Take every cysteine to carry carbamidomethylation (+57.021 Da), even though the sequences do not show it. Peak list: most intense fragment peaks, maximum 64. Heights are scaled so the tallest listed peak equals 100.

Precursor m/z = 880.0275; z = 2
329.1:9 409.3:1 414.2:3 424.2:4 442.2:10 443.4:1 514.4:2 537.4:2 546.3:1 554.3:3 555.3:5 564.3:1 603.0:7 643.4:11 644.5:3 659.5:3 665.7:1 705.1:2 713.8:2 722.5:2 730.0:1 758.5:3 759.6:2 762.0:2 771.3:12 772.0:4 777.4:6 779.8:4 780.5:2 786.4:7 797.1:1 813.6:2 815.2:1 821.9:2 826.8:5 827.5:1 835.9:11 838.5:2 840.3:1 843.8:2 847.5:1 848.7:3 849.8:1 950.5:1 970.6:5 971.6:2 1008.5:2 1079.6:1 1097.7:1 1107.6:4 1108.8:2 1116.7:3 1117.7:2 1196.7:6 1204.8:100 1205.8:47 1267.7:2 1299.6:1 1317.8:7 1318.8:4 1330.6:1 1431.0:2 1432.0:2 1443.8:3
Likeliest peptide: TVQIIPHVIDEIILR [secure, 99%]
Theoretical neutral mass: 1758.0404 Da | Explained intensity: 74% | Bond coverage: 8 of 14 | Protein's organism: Mesomycoplasma hyopneumoniae | Neutral mass: 1758.040 Da
Peak assignments:
* 329.1 = b3+
* 414.2 = a4+
* 424.2 = b4-H2O+
* 442.2 = b4+
* 443.4 = b4+ isotope
* 514.4 = y4+
* 554.3 = y9++
* 555.3 = b5+
* 603.0 = y10++
* 643.4 = y5+
* 644.5 = y5+ isotope
* 659.5 = y11++
* 758.5 = y6+
* 759.6 = y6+ isotope
* 771.3 = y13-H2O++ or b7-H2O+
* 970.6 = y8+
* 971.6 = y8+ isotope
* 1107.6 = y9+
* 1108.8 = y9+ isotope
* 1116.7 = b10+
* 1117.7 = b10+ isotope
* 1204.8 = y10+
* 1205.8 = y10+ isotope
* 1317.8 = y11+
* 1318.8 = y11+ isotope
* 1431.0 = y12+
* 1432.0 = y12+ isotope

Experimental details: The study's record names Mesomycoplasma hyopneumoniae 232 and Mycoplasma feriruminatoris. Protein digestion was performed with trypsin. Instrument: LTQ Orbitrap Velos, CID. Expect fragment mass errors of up to 0.5 m/z.